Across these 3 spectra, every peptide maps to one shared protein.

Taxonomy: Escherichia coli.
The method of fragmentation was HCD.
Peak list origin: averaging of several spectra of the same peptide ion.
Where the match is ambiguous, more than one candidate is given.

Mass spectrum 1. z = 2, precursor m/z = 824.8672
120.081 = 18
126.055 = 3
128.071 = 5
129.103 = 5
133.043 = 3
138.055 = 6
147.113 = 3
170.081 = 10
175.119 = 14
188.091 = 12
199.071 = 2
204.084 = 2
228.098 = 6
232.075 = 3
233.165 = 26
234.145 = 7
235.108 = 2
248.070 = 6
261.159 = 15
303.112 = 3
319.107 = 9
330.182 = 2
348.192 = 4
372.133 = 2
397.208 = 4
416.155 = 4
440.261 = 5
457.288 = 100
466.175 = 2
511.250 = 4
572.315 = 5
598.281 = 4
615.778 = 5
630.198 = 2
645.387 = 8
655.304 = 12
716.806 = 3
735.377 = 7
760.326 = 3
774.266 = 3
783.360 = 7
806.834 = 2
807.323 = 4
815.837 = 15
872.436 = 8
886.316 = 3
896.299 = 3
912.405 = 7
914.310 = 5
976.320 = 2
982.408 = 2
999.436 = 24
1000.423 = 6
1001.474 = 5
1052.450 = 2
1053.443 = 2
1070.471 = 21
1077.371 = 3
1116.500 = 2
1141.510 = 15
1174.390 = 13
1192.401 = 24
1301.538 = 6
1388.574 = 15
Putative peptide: LFSC[+57.0215]AASEQGSNYSK, probability 0.99
Fragment annotation: 120.081 [F immonium], 129.103 [y1-H2O], 133.043 [C(cam) immonium], 147.113 [y1], 204.084 [C[+57.0215]A-CO internal], 232.075 [C[+57.0215]A internal], 233.165 [a2], 234.145 [y2], 235.108 [FS internal], 248.070 [SC[+57.0215] internal], 261.159 [b2], 303.112 [C[+57.0215]AA internal], 319.107 [SC[+57.0215]A internal], 330.182 [b3-H2O], 348.192 [b3], 397.208 [y3], 466.175 [FSC[+57.0215]A internal], 511.250 [y4], 598.281 [y5], 655.304 [y6], 783.360 [y7], 912.405 [y8], 982.408 [y9-NH3], 999.436 [y9], 1000.423 [y9 iso1], 1053.443 [y10-NH3], 1070.471 [y10], 1141.510 [y11], 1301.538 [y12], 1388.574 [y13]

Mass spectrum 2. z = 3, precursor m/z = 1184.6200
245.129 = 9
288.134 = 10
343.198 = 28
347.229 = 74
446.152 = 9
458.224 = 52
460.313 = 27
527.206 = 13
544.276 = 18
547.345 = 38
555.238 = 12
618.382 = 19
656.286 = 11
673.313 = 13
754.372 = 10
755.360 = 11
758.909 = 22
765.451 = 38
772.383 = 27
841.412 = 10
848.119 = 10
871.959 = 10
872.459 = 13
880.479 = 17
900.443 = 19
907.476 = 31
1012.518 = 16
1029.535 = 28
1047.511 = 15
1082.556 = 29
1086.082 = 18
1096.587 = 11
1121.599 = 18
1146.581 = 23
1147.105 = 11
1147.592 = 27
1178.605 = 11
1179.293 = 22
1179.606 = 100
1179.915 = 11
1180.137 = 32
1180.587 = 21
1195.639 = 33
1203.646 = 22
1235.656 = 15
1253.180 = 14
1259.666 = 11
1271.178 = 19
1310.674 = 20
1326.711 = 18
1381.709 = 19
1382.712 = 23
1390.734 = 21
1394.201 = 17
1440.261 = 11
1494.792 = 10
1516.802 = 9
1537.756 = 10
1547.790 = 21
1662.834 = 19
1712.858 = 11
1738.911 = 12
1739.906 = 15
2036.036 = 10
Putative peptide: KVDDNTVQFVLTRPEAPFLADLAMDFASILSK, probability 0.99
Fragment annotation: 245.129 [PF internal], 343.198 [b3], 347.229 [y3], 446.152 [DDNT internal], 458.224 [b4], 460.313 [y4], 544.276 [PFLAD internal], 547.345 [y5], 555.238 [b5-NH3], 618.382 [y6], 656.286 [b6-NH3], 673.313 [b6], 754.372 [b7-H2O], 755.360 [b7-NH3], 758.909 [b13++], 765.451 [y7], 772.383 [b7], 871.959 [b15++], 872.459 [a8], 880.479 [y8], 900.443 [b8], 907.476 [b16++], 1029.535 [b18++], 1047.511 [b9], 1082.556 [y10], 1086.082 [b19++], 1096.587 [y20++], 1121.599 [b20++], 1146.581 [b10], 1147.105 [y21++], 1147.592 [y21++ iso1], 1178.605 [precursor-H2O+++], 1195.639 [y11], 1203.646 [y22++], 1235.656 [b22++], 1253.180 [y23++], 1259.666 [b11], 1271.178 [b23++], 1310.674 [y12], 1326.711 [y24++], 1381.709 [y13], 1382.712 [y13 iso1], 1390.734 [y25++], 1394.201 [b25++], 1440.261 [y26++], 1494.792 [y14], 1516.802 [b13], 1537.756 [b28-H2O++], 1662.834 [y30++], 1738.911 [y16], 1739.906 [y16 iso1], 2036.036 [y19]

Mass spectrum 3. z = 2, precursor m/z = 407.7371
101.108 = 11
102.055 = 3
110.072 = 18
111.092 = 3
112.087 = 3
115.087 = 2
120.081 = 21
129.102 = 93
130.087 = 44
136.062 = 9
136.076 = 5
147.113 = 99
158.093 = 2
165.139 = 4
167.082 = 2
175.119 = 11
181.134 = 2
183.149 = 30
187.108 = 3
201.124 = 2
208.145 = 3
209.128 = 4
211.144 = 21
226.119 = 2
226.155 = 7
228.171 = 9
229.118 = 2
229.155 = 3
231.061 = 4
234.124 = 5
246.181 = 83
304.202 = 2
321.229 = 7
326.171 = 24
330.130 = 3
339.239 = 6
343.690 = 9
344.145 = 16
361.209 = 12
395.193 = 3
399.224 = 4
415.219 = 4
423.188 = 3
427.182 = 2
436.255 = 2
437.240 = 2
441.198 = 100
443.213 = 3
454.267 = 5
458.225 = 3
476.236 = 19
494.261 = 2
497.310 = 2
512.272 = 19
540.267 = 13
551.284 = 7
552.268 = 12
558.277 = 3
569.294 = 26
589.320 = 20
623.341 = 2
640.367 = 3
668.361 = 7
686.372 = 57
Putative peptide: KPLDDVK, probability 0.99
Fragment annotation: 101.108 [a1], 129.102 [y1-H2O], 130.087 [y1-NH3], 147.113 [y1], 183.149 [PL-CO internal], 201.124 [LD-CO internal], 208.145 [b2-H2O], 209.128 [b2-NH3], 211.144 [PL internal], 226.155 [b2], 228.171 [y2-H2O], 229.118 [LD internal], 229.155 [y2-NH3], 231.061 [DD internal], 246.181 [y2], 321.229 [b3-H2O], 326.171 [b6-NH3++], 330.130 [DDV internal], 339.239 [b3], 343.690 [y6++], 344.145 [LDD internal], 361.209 [y3], 399.224 [precursor-NH3++], 436.255 [b4-H2O], 437.240 [b4-NH3], 441.198 [PLDD internal], 443.213 [LDDV internal], 454.267 [b4], 458.225 [y4-H2O], 476.236 [y4], 540.267 [PLDDV internal], 551.284 [b5-H2O], 552.268 [b5-NH3], 569.294 [b5], 589.320 [y5], 640.367 [a6], 668.361 [b6], 686.372 [y6]

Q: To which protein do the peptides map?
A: Dipeptide-binding protein (dppA, P23847).

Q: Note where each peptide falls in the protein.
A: KVDDNTVQFVLTRPEAPFLADLAMDFASILSK (157-188), KPLDDVK (302-308), LFSCAASEQGSNYSK (447-461).

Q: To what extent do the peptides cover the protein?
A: Sequence coverage: 54/535 residues, 10%.